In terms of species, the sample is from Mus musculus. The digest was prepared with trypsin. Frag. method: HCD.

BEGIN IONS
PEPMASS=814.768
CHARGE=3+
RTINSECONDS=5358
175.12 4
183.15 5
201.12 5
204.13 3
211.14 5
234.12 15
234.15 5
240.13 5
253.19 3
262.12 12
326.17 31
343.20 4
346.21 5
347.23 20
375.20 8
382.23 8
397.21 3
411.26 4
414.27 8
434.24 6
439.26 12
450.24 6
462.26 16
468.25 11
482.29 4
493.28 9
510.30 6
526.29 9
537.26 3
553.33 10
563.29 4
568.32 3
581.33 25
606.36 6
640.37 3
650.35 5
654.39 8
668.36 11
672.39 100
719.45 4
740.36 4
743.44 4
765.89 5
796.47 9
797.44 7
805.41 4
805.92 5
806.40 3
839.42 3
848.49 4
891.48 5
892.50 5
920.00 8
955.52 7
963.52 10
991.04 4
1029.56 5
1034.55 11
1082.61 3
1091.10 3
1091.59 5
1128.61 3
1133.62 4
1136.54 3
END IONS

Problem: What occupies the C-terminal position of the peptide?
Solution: Lysine, K.

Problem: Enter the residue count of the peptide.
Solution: It contains 23 residues.

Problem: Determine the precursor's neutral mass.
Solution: Subtract 1.00728 from the m/z and multiply the result by 3: 2441.282 Da.

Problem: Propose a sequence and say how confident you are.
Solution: NFISAAGPLTNDLVHNLNHPLGK (prob. 0.99)

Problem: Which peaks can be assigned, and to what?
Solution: a2 = 234.12 | b2 = 262.12 | y20^2+ = 1034.55 | y17^2+ = 920.00 | b3 = 375.20 | y4 = 414.27 | y18^2+ = 955.52 | y16^2+ = 891.48 | y9 = 1029.56 | y8 = 892.50 | b8-H2O = 740.36 | y19^2+ = 991.04 | y21^2+ = 1091.10 | y2 = 204.13

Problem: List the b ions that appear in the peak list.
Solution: b2 and b3.

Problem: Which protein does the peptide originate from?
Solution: Lactase/phlorizin hydrolase (Lct, F8VPT3), residues 29 to 51.

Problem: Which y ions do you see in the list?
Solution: y2, y4, y8, y9, y16, y17, y18, y19, y20 and y21.

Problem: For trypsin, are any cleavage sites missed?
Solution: None.